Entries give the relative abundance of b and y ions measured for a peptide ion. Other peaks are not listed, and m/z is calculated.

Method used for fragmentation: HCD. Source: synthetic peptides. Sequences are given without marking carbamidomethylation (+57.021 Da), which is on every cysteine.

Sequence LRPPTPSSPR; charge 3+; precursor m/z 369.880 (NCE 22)
136.589 (1) (y2(2+)),
175.119 (2) (y1),
180.106 (1) (y3(2+)),
184.126 (1) (b3(2+)),
232.653 (9) (b4(2+)),
270.192 (12) (b2),
272.148 (97) (y5(2+)),
283.176 (18) (b5(2+)),
331.703 (2) (b6(2+)),
359.204 (13) (y3),
367.245 (19) (b3),
375.219 (2) (b7(2+)),
418.735 (1) (b8(2+)),
419.725 (3) (y8(2+)),
446.236 (35) (y4),
464.298 (1) (b4),
467.261 (1) (b9(2+)),
497.775 (3) (y9(2+)),
543.289 (100) (y5),
565.346 (45) (b5),
644.336 (1) (y6),
838.442 (1) (y8)

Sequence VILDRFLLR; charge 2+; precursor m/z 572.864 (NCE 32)
175.119 (75) (y1),
213.160 (31) (b2),
288.203 (5) (y2),
352.732 (100) (y5(2+)),
401.287 (3) (y3),
410.245 (3) (y6(2+)),
441.271 (1) (b4),
466.787 (10) (y7(2+)),
523.329 (6) (y8(2+)),
548.355 (13) (y4),
597.372 (6) (b5),
704.457 (2) (y5),
744.440 (4) (b6),
819.484 (2) (y6),
857.524 (14) (b7),
932.568 (3) (y7),
970.608 (38) (b8)

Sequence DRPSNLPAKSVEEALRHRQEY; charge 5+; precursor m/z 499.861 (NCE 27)
182.081 (6) (y1),
272.135 (1) (b2),
285.635 (2) (b5(2+)),
342.177 (2) (b6(2+)),
358.193 (1) (y8(3+)),
444.725 (1) (y6(2+)),
456.220 (2) (b4),
501.267 (1) (y7(2+)),
533.786 (1) (b10(2+)),
536.786 (4) (y8(2+)),
548.953 (4) (y13(3+)),
570.263 (48) (b5),
572.632 (6) (y14(3+)),
583.320 (1) (b11(2+)),
601.307 (8) (y9(2+)),
604.983 (100) (y15(3+)),
642.678 (3) (y16(3+)),
665.829 (4) (y10(2+)),
683.347 (4) (b6),
715.363 (2) (y11(2+)),
758.879 (11) (y12(2+)),
822.926 (7) (y13(2+)),
851.437 (1) (b8),
858.445 (5) (y14(2+))

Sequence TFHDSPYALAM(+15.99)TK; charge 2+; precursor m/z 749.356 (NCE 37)
147.113 (39) (y1),
248.160 (76) (y2),
249.123 (5) (b2),
386.182 (100) (b3),
395.196 (57) (y3),
460.201 (10) (b8(2+)),
466.233 (56) (y4),
501.209 (62) (b4),
516.743 (4) (b9(2+)),
579.317 (30) (y5),
588.241 (41) (b5),
625.298 (35) (y11(2+)),
650.354 (24) (y6),
685.294 (4) (b6),
813.417 (5) (y7),
848.357 (14) (b7),
910.470 (45) (y8),
919.394 (53) (b8),
997.502 (36) (y9),
1032.479 (24) (b9),
1103.516 (13) (b10),
1112.529 (29) (y10)

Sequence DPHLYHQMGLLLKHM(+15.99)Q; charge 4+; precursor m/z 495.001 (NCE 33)
147.076 (100) (y1),
213.087 (14) (b2),
280.136 (4) (y4(2+)),
294.112 (29) (y2),
336.679 (12) (y5(2+)),
350.146 (13) (b3),
382.180 (8) (b6(2+)),
393.221 (13) (y6(2+)),
431.171 (31) (y3),
446.209 (16) (b7(2+)),
449.763 (4) (y7(2+)),
451.237 (19) (y11(3+)),
463.230 (10) (b4),
478.273 (22) (y8(2+)),
505.592 (8) (y12(3+)),
516.278 (16) (b13(3+)),
540.240 (38) (b9(2+)),
543.286 (20) (y13(3+)),
543.794 (23) (y9(2+)),
559.266 (38) (y4),
561.964 (11) (b14(3+)),
588.973 (21) (y14(3+)),
596.782 (15) (b10(2+)),
607.823 (4) (y10(2+)),
672.350 (29) (y5),
676.352 (7) (y11(2+)),
763.352 (9) (b6),
785.434 (13) (y6),
955.539 (6) (y8)

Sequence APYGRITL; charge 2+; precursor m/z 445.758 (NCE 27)
132.102 (4) (y1),
169.097 (13) (b2),
233.150 (4) (y2),
273.145 (1) (b5(2+)),
329.687 (1) (b6(2+)),
332.160 (1) (b3),
346.234 (1) (y3),
361.713 (4) (y6(2+)),
380.211 (3) (b7(2+)),
410.240 (100) (y7(2+)),
502.335 (1) (y4),
545.283 (1) (b5),
559.356 (15) (y5),
658.367 (1) (b6),
722.420 (29) (y6),
759.415 (1) (b7),
819.472 (4) (y7)

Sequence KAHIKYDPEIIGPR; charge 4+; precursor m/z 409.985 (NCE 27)
136.589 (1) (y2(2+)),
165.100 (1) (y3(2+)),
175.119 (9) (y1),
200.139 (3) (b2),
221.642 (10) (y4(2+)),
272.172 (12) (y2),
278.184 (2) (y5(2+)),
286.161 (3) (b7(3+)),
318.512 (3) (b8(3+)),
329.193 (91) (y3),
337.198 (5) (b3),
361.526 (5) (b9(3+)),
371.224 (1) (b6(2+)),
391.232 (1) (y7(2+)),
399.221 (1) (b10(3+)),
428.737 (16) (b7(2+)),
442.277 (90) (y4),
450.282 (10) (b4),
477.264 (11) (b8(2+)),
541.785 (100) (b9(2+)),
555.361 (20) (y5),
578.377 (1) (b5),
598.327 (33) (b10(2+)),
684.404 (1) (y6),
741.441 (2) (b6),
781.457 (1) (y7),
856.468 (9) (b7),
1082.563 (4) (b9)

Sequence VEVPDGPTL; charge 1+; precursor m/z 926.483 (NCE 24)
229.118 (1) (b2),
328.187 (3) (b3),
330.202 (3) (y3),
387.224 (4) (y4),
425.239 (1) (b4),
540.266 (2) (b5),
597.288 (6) (b6),
599.304 (100) (y6),
694.341 (1) (b7),
698.372 (15) (y7),
795.388 (4) (b8)

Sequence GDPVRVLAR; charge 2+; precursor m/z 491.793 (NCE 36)
173.056 (1) (b2),
175.119 (8) (y1),
246.156 (1) (y2),
270.108 (1) (b3),
307.708 (1) (y5(2+)),
357.243 (1) (y6(2+)),
359.240 (2) (y3),
369.177 (1) (b4),
405.769 (100) (y7(2+)),
458.309 (5) (y4),
463.283 (1) (y8(2+)),
525.278 (1) (b5),
614.410 (1) (y5),
624.346 (1) (b6),
713.478 (1) (y6),
737.430 (1) (b7),
808.468 (1) (b8),
810.531 (1) (y7)

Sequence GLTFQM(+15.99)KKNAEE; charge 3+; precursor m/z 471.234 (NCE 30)
148.060 (25) (y1),
171.113 (20) (b2),
272.160 (4) (b3),
277.103 (3) (y2),
348.140 (1) (y3),
359.690 (1) (y6(2+)),
433.208 (1) (y7(2+)),
462.183 (1) (y4),
497.237 (13) (y8(2+)),
547.287 (1) (b5),
568.300 (1) (b10(2+)),
570.771 (26) (y9(2+)),
590.278 (9) (y5),
621.295 (100) (y10(2+)),
632.821 (1) (b11(2+)),
718.373 (7) (y6),
865.408 (4) (y7),
993.467 (3) (y8)